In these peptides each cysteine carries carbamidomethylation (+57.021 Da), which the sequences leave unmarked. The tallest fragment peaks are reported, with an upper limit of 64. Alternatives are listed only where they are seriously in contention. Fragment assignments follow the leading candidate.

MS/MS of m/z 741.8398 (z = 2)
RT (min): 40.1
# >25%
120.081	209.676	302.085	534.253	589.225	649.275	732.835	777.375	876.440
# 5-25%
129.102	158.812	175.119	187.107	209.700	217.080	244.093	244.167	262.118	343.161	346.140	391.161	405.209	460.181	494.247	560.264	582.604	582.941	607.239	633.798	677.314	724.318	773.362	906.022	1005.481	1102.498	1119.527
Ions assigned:
175.119	y1 +R
405.209	y3 +TE
534.253	y4 +E
649.275	y5 +D
777.375	y6 +K
876.440	y7 +V
1005.481	y8 +E
1119.527	y9 +N
560.264	y9²⁺
633.798	y10²⁺ +F
677.314	y11²⁺ +S
217.080	b2 +ES
607.239	b5 +FNE
494.247	y8-H2O²⁺
1102.498	y9-NH3
346.140	b3-H2O
460.181	b4-H2O
589.225	b5-H2O
732.835	prec-H2O²⁺
244.093	int NE
262.118	int FN
343.161	int NEV
391.161	int FNE
120.081	immonium F
Plausible peptides:
#1 ESFNEVKDETER, 0.99
Explained intensity: 77%
Cleavages seen: 10 of 11
Source protein: THO complex subunit 7B (THO7B, Q9M8T6)
Precursor neutral mass: 1481.665 Da

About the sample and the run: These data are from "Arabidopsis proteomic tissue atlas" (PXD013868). Biological source: Arabidopsis thaliana. Atlas of the proteome and phosphoproteome of 30 tissues of Arabidopsis thaliana Col-0, with protein complex profiling by size-exclusion chromatography in leaf, flower and root, and a seed protein chase experiment with cycloheximide or MG132 over 8 to 24 h. Each sample was deeply fractionated offline, so runs are fractions of samples. Experimental condition: strain: Columbia-0; genotype: wild type. Protease used: trypsin. The spectra come from Q Exactive HF, and fragmentation was by HCD.